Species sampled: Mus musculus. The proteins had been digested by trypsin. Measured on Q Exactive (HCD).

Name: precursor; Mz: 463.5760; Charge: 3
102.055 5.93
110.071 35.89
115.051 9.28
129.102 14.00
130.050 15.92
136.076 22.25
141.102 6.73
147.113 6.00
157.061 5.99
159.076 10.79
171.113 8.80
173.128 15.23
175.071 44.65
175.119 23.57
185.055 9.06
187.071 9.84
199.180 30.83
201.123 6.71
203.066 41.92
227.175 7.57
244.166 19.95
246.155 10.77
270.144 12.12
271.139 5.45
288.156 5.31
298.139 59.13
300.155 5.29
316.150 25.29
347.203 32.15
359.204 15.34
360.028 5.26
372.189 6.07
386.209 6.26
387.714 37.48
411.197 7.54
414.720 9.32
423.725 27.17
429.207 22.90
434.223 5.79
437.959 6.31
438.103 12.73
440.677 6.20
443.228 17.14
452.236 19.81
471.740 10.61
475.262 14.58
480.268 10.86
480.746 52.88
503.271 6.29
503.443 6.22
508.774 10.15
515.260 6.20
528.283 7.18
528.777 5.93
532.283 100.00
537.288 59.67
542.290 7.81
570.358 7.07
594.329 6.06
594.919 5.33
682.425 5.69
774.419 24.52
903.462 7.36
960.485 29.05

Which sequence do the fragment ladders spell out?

The precursor, m/z 463.5760 with charge state 3+, has neutral mass 1387.706 Da.

The y series is read from the C-terminus and starts from water plus a proton (19.018):
y1 175.119: +156.101 = R
y2 246.155: +71.036 = A
y3 347.203: +101.048 = T
y4 475.262: +128.059 = Q
y5 532.283: +57.021 = G
y ion 774.419: +242.136 = possibly E + L/I, or K + N (order not shown)
y ion 903.462: +129.043 = E
y ion 960.485: +57.023 = G
Whole peptide (MH+) minus the last y ion: 428.23 = a gap, left open

From a start of one proton (1.007), the b ions read from the N-terminal end:
b2 203.066: +202.059 = possibly A + M, or D + S (order not shown)
b3 316.150: +113.084 = L/I

Between the cleavages of b 316.150 and y 960.485, by the precursor mass: 113.09 = L/I

That gives [gap 202.059]LLGE[gap 242.136]GQTAR; these steps do not settle the rest. Each L may be isoleucine.

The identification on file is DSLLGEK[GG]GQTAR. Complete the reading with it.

Gap 202.059 -> DS (202.059)
Gap 242.136 -> K[GG] (242.138)
Its calculated mass is 1387.706 Da, and the precursor gives 1387.706.

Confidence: almost certain, 99%
Assignments: 175.12 y1; 246.16 y2; 347.20 y3; 475.26 y4; 532.28 y5; 774.42 y6; 387.71 y6++; 903.46 y7; 452.24 y7++; 960.49 y8; 480.75 y8++; 537.29 y9++; 203.07 b2; 316.15 b3; 515.26 y5-NH3; 443.23 y7-H2O++; 471.74 y8-H2O++; 528.28 y9-H2O++; 528.78 y9-NH3++; 185.06 b2-H2O; 298.14 b3-H2O; 175.07 a2; 288.16 a3; 159.08 internal-GE-CO; 171.11 internal-LG; 173.13 internal-SL-CO; 187.07 internal-GE; 199.18 internal-LL-CO; 201.12 internal-SL; 227.18 internal-LL; 300.16 internal-LGE; 372.19 internal-EK[GG]; 411.20 internal-GEK[GG]-H2O; 429.21 internal-GEK[GG]; 542.29 internal-LGEK[GG]; 102.06 imm E